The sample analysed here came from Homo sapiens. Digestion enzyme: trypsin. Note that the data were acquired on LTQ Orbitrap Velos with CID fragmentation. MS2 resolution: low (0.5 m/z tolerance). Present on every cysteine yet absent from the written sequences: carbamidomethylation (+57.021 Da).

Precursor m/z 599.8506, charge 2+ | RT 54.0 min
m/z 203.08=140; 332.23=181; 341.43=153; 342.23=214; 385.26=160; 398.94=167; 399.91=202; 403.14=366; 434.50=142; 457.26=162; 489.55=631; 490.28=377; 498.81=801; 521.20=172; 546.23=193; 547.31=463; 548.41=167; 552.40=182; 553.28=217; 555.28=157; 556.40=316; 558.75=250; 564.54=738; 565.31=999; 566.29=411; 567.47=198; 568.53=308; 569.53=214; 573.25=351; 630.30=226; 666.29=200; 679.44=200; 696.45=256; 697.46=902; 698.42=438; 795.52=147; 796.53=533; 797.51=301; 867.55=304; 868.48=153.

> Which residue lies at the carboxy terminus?
Lysine, symbol K.

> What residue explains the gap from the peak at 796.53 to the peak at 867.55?
A residue mass of 71.04, that of alanine (A), matches the observed gap of 71.02.

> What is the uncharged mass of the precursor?
M = (m/z − 1.00728) × 2 = 1197.687 Da.

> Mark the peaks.
565.31  y5
697.46  y6 +K(+4.03)
796.53  y7 +V
398.94  y7++
867.55  y8 +A
434.50  y8++
498.81  y9++ +E
556.40  y10++ +D
203.08  b2 +SD
332.23  b3 +E
403.14  b4 +A
679.44  y6-H2O
385.26  b4-H2O
566.29  y5 iso1
698.42  y6 iso1
797.51  y7 iso1
868.48  y8 iso1

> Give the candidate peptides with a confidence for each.
SDEAVK(+4.03)PFGLK(+4.03) - 99%